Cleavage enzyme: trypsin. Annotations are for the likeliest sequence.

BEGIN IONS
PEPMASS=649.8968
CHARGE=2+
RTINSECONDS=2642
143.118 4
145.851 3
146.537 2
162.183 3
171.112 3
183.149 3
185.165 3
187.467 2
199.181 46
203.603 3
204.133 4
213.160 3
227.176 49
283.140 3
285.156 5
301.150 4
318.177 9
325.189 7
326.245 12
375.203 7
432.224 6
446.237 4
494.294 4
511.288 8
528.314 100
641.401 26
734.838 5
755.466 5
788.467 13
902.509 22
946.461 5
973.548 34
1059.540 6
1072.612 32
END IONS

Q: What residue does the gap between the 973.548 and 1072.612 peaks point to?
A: The difference is 99.064, which corresponds to valine (V), residue mass 99.068.

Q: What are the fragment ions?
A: y5 at 528.314, b2 at 227.176, a2 at 199.181, y9 at 973.548, y10 at 1072.612, y6 at 641.401, y8 at 902.509, y7 at 788.467, b3 at 326.245, y3 at 318.177, y5-17 at 511.288, int(NFL) at 375.203, int(PLN) at 325.189, int(VANF) at 432.224, int(VAN) at 285.156, y2 at 204.133, int(ANFL) at 446.237, b5-17 at 494.294, int(VA-28) at 143.118, y3-17 at 301.150, int(IV-28) at 185.165, int(VA) at 171.112, int(IV) at 213.160

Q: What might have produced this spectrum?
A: IIVANFLPLNGK
P(correct): 99%

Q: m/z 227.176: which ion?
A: m/z 227.176 is due to b2, that is, the first 2 residues (II), charge 1+.

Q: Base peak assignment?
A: The ion y5 accounts for m/z 528.314: the last 5 residues (PLNGK), charge 1+.

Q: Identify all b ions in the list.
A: b2 and b3.